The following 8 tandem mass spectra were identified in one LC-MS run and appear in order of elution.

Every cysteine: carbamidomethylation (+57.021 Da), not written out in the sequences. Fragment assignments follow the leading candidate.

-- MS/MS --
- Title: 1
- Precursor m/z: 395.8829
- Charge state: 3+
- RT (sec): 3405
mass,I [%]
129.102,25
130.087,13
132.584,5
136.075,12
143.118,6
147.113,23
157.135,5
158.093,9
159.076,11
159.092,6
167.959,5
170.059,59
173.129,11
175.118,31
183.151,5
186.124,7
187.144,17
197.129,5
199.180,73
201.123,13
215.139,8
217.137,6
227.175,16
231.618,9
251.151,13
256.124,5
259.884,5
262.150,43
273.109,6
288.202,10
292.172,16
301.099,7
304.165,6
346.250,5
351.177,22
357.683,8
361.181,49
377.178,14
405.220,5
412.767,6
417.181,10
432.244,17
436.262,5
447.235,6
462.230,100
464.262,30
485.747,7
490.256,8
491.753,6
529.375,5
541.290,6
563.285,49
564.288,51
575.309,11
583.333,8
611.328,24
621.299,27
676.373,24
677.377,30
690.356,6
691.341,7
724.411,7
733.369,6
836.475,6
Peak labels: y1-NH3 158.093, y1 175.118, a2 186.124, y4++ 231.618, y2 304.165, b3 351.177, y3 361.181, a4 436.262, b4-NH3 447.235, y4 462.230, b4 464.262, y5 575.309, a5 583.333, b5 611.328, b6 724.411
Possible peptides: {"NVHLFITGER": "99%"}
Theoretical neutral mass: 1184.6302 Da
Mass error: -2.8 ppm
Observed mass: 1184.627 Da
Order not fixed by the main ion series: N1-H3

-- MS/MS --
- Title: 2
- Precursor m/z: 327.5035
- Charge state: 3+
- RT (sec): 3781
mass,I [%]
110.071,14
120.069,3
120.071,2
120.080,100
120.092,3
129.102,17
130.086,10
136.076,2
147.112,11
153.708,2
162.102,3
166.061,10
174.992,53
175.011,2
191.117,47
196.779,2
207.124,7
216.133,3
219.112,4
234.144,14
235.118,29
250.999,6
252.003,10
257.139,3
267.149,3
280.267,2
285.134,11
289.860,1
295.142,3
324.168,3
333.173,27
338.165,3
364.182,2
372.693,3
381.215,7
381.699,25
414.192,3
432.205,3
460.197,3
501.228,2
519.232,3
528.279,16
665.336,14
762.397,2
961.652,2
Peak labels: immonium H 110.071, immonium F 120.080, y1-H2O 129.102, y1-NH3 130.086, y1 147.112, a2 191.117, int(PH-CO) 207.124, y2-H2O 216.133, b2 219.112, y2 234.144, int(PH) 235.118, int(HF-CO) 257.139, int(FF-CO) 267.149, int(HF) 285.134, int(FF) 295.142, y5-H2O++ 324.168, y5++ 333.173, y3-NH3 364.182, y6-H2O++ 372.693, y3 381.215, y6++ 381.699, int(HFF) 432.205, int(HFFS) 519.232, y4 528.279, y5 665.336, y6 762.397
Possible peptides: {"AFPHFFSK": "99%"}
Theoretical neutral mass: 979.4916 Da
Mass error: -3.0 ppm
Observed mass: 979.489 Da
Order not fixed by the main ion series: A1-F2

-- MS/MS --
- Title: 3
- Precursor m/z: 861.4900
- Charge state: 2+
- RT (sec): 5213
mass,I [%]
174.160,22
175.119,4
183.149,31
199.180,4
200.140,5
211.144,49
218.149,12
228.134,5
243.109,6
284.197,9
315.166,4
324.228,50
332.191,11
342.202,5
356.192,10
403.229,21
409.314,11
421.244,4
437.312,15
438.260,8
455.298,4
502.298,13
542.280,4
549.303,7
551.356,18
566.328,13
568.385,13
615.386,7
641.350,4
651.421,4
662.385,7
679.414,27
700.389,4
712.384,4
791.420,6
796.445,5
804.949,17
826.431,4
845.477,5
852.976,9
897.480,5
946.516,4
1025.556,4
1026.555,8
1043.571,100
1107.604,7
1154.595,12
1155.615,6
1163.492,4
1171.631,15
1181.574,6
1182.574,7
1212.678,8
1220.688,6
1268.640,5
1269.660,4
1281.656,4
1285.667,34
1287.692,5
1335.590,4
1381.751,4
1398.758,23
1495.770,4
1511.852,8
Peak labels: a2 183.149, y2-H2O 200.140, b2 211.144, y2 218.149, int(LN) 228.134, int(NQ) 243.109, int(IVA) 284.197, y3-NH3 315.166, b3 324.228, y3 332.191, int(EIV) 342.202, int(LNQ) 356.192, y4 403.229, a4 409.314, b4 437.312, y5 502.298, int(PTTEI) 542.280, b5 551.356, int(PILNQ) 566.328, y6 615.386, int(PTTEIV) 641.350, a6 651.421, b6-NH3 662.385, b6 679.414, y15-NH3++ 796.445, y15++ 804.949, y8 845.477, precursor-NH3++ 852.976, y9 946.516, y10-H2O 1025.556, y10-NH3 1026.555, y10 1043.571, b10 1107.604, y11-NH3 1154.595, y11 1171.631, b11 1220.688, y12-NH3 1268.640, y12 1285.667, y13 1398.758, y14 1511.852
Possible peptides: {"LPILNQPTTEIVANAK": "99%"}
Theoretical neutral mass: 1720.9723 Da
Mass error: -4.0 ppm
Observed mass: 1720.965 Da
Order not fixed by the main ion series: T9-E10, A15-K16

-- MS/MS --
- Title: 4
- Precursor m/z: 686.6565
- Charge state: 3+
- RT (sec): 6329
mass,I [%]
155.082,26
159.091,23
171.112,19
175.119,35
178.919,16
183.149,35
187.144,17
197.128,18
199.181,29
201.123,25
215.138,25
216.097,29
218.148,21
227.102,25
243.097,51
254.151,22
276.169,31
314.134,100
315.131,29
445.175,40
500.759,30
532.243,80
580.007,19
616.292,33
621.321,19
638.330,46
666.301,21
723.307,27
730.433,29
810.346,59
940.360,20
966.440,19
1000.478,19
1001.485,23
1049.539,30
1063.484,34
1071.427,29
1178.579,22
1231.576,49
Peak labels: int(PG) 155.082, y1 175.119, b2 243.097, int(PGV) 254.151, y2 276.169, b3 314.134, b4 445.175, y11++ 532.243, y13++ 616.292, y7 723.307, y8 810.346, y10 966.440, y11 1063.484, y13 1231.576
Possible peptides: {"[Acetyl]-AEAMATPIPAPGVSGSGMDTR": "99%"}
Theoretical neutral mass: 2056.9558 Da
Mass error: -3.9 ppm
Observed mass: 2056.948 Da
Order not fixed by the main ion series: A1-E2, A5-I8, P9-A10, G12-V13, G15-D19

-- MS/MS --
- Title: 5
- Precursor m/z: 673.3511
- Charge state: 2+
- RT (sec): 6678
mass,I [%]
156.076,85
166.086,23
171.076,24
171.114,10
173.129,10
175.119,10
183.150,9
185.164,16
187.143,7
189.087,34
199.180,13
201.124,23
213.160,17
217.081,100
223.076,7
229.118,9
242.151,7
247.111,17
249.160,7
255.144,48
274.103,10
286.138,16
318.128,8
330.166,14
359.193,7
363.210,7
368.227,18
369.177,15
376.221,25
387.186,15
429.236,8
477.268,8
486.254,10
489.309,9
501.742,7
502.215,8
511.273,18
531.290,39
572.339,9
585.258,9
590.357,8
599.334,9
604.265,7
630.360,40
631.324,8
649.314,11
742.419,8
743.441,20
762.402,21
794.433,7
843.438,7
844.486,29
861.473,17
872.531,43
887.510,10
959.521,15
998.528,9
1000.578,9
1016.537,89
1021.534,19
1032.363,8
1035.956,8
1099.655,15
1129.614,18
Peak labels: y1 156.076, int(IG) 171.114, int(IV-CO) 185.164, a2 189.087, int(DI-CO) 201.124, int(IV) 213.160, b2 217.081, int(DI) 229.118, y2 255.144, int(GDT) 274.103, int(DIG) 286.138, b3 330.166, a4 359.193, y3 368.227, b4-H2O 369.177, int(IVY) 376.221, b4 387.186, int(DTIV) 429.236, int(TIVY) 477.268, int(IVYL) 489.309, b5 502.215, y4 531.290, y5 630.360, y6 743.441, y7 844.486, y8 959.521, y9-H2O 998.528, y9 1016.537, y10 1129.614
Possible peptides: {"TDIGDTIVYLVH": "99%"}
Theoretical neutral mass: 1344.6925 Da
Mass error: -3.6 ppm
Observed mass: 1344.688 Da
Order not fixed by the main ion series: T1-D2

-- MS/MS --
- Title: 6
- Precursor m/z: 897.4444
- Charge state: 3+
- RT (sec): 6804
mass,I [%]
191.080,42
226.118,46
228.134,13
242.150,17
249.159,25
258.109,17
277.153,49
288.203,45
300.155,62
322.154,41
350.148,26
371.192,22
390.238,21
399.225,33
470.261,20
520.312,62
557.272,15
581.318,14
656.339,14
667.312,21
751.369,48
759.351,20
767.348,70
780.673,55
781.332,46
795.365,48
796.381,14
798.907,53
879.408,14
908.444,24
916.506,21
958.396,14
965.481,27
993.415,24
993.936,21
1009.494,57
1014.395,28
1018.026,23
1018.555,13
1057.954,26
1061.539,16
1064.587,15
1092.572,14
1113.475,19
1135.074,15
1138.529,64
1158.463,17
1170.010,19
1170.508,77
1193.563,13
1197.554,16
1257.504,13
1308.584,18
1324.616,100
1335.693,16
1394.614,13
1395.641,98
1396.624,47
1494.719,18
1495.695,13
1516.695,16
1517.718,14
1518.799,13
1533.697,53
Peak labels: a2 249.159, b2 277.153, int(ELQ) 371.192, b3 390.238, y4 520.312, y13++ 767.348, y6 795.365, y15-NH3++ 879.408, y7 908.444, b8 916.506, y8 965.481, y10 1193.563, y11 1308.584, y13-NH3 1516.695, y13 1533.697
Possible peptides: {"IYIVQGLELQPQDNNGLCDPYIK": "90%"}
Theoretical neutral mass: 2689.3422 Da
Mass error: -11.4 ppm
Observed mass: 2689.311 Da
Order not fixed by the main ion series: I1-Y2, V4-E8, L9-Q10, P11-Q12, C18-D19, P20-K23
Apparently also in the isolation window: AVEVAWETLQEEFSR (2+, m/z 897.43): b3 300.155, b4 399.225, b5 470.261, b6 656.339, y8 1009.494, y9 1138.529, y10 1324.616, y11 1395.641, y12 1494.719

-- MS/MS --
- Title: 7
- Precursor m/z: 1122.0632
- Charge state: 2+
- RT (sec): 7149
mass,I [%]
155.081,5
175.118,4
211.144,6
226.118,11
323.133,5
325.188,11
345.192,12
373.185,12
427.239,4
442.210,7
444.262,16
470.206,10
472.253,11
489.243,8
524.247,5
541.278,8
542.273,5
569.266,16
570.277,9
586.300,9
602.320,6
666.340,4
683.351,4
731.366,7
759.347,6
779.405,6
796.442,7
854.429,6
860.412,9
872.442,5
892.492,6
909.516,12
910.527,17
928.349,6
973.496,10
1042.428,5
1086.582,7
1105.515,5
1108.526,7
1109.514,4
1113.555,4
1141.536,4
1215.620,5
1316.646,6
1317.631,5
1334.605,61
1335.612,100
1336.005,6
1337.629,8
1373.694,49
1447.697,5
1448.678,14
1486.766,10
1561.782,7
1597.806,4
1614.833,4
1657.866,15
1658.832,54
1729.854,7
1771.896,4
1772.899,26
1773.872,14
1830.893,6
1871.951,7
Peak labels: b2 155.081, b3 226.118, int(NPL) 325.188, a4 345.192, b4 373.185, a5 444.262, b5 472.253, b6-NH3 569.266, b6 586.300, b7 683.351, b8-NH3 779.405, b8 796.442, b9-NH3 892.492, b9 909.516, y9 1108.526, precursor-NH3++ 1113.555, y11 1334.605, y12 1447.697, b15-NH3 1561.782, y15 1771.896
Possible peptides: {"GPAFVNPLIPENAEEEELFK": "90%"}
Theoretical neutral mass: 2242.1158 Da
Mass error: -1.7 ppm
Observed mass: 2242.112 Da
Order not fixed by the main ion series: G1-P2, P10-E11, N12-K20
Apparently also in the isolation window: IATETDQIGTEIIEELGEQR (2+, m/z 1123.05): y1 175.118, y4 489.243, y6 731.366, b7 759.347, y7 860.412, y8 973.496, y9 1086.582, y10 1215.620, y12 1373.694, y13 1486.766, y14 1614.833, y15 1729.854

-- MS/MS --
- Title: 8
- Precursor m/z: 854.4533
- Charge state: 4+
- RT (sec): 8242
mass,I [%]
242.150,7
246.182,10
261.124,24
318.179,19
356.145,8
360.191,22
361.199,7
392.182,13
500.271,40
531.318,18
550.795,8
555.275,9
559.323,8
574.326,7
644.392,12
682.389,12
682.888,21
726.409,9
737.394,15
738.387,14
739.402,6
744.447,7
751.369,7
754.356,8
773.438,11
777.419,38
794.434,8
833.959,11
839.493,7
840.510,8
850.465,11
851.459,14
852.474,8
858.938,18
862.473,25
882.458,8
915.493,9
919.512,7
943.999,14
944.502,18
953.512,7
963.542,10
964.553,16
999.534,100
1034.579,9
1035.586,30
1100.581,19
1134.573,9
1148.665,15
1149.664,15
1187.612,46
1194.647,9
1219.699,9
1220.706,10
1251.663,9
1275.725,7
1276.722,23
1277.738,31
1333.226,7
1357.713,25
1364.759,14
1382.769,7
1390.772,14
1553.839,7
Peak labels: y2 246.182, int(PEE) 356.145, int(PYV) 360.191, b3 392.182, y9++ 500.271, y5 531.318, y10++ 550.795, int(PTLNE) 555.275, y6 644.392, b6 751.369, y7 773.438, b14++ 851.459, y9 999.534, y10 1100.581, y11 1187.612, y13 1357.713
Possible peptides: {"DIYPYVIQELRPTLNELGISTPEELGLDKV": "90%"}
Theoretical neutral mass: 3413.7970 Da
Mass error: -3.8 ppm
Observed mass: 3413.784 Da
Order not fixed by the main ion series: D1-Y3, P4-V6, I7-L14, N15-L17, G18-I19, P22-E23, G26-D28, K29-V30

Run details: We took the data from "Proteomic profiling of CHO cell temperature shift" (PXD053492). Material from Cricetulus griseus was analysed. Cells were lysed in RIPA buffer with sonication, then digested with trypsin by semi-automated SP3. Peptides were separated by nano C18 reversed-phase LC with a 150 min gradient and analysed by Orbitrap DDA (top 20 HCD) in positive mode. Recorded for this sample: strain: CHO-K1 (monoclonal antibody producing); material: cells; medium: SFM-II; treatment: temperature shift to 31 °C. Proteins were digested with trypsin. Instrument and fragmentation method: Orbitrap Eclipse, HCD.